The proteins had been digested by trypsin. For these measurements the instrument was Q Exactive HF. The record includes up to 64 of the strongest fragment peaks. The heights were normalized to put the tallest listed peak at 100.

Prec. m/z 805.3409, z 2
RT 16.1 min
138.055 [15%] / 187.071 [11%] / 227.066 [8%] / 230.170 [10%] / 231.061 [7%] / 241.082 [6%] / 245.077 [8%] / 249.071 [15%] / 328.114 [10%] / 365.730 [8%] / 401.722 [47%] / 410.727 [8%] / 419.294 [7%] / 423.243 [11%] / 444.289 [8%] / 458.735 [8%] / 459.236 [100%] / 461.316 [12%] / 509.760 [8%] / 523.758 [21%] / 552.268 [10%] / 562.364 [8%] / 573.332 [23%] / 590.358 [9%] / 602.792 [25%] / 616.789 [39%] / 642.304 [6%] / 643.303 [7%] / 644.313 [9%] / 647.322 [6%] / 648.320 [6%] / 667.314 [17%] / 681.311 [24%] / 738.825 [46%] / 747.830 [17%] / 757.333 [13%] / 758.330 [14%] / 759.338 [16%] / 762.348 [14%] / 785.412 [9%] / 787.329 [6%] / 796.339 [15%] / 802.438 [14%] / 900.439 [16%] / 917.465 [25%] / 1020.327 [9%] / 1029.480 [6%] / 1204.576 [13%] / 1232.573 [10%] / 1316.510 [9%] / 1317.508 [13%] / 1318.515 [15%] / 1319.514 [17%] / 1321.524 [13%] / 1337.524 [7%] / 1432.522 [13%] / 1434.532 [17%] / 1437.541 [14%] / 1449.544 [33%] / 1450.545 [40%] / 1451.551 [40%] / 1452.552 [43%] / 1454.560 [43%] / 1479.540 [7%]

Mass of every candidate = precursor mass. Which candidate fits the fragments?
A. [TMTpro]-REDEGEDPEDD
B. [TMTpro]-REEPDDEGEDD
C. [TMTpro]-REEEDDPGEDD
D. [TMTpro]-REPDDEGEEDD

The answer is D.

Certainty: very strong
Identified fragments: 231.061 is y2-H2O+, 249.071 is y2+, 328.114 is internal PDD, 459.236 is b5++, 461.316 is b1+, 523.758 is b6++, 552.268 is b7++, 562.364 is a2+, 573.332 is b2-NH3+, 590.358 is b2+, 616.789 is b8++, 681.311 is b9++, 738.825 is b10++, 785.412 is b4-NH3+, 796.339 is p-H2O++, 802.438 is b4+, 900.439 is b5-NH3+, 917.465 is b5+, 1020.327 is y9+, 1029.480 is b6-NH3+, 1204.576 is a8+, 1232.573 is b8+